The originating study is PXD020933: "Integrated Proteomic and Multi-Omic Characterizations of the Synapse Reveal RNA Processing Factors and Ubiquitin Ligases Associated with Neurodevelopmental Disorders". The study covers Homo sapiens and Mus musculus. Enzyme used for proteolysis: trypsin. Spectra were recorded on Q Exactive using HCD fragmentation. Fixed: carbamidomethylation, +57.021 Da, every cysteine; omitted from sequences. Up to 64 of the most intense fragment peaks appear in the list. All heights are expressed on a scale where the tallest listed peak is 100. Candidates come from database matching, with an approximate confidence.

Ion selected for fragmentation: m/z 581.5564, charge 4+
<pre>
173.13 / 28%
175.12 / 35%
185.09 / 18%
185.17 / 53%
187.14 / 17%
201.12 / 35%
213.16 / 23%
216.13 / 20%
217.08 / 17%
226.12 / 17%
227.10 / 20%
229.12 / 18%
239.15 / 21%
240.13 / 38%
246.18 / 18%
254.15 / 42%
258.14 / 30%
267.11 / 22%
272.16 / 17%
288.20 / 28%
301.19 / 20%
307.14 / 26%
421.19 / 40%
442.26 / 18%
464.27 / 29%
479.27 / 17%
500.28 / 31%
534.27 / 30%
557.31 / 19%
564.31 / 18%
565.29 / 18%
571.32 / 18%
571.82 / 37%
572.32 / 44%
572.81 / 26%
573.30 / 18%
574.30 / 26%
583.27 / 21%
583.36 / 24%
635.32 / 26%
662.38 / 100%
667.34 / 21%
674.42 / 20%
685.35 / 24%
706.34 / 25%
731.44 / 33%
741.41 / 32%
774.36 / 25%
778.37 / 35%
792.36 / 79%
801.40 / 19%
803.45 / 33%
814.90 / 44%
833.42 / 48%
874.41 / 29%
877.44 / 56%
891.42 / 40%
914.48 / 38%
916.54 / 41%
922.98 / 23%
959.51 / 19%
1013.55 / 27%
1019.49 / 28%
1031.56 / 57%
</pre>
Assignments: 185.17 = a2 | 213.16 = b2 | 240.13 = b4^2 | 307.14 = y2 | 421.19 = y3 | 479.27 = b4 | 534.27 = y4 | 565.29 = y10-H2O^2 | 574.30 = y10^2 | 635.32 = y5 | 667.34 = y12^2 | 778.37 = b7 | 833.42 = y7 | 877.44 = b8 | 922.98 = y17^2 | 1019.49 = y9
Peptide call: IVEHPSDVIVSKGEPTTLNCK
Chance of being right: 99%
Mods: only the fixed ones
Elemental formula: C100H167N27O34S
Calculated monoisotopic mass: 2322.1889 Da
Residues whose order the peaks leave open: I1-V2, E3-H4, P5-D7, V10-S11, G13-E14, P15-T16, C20-K21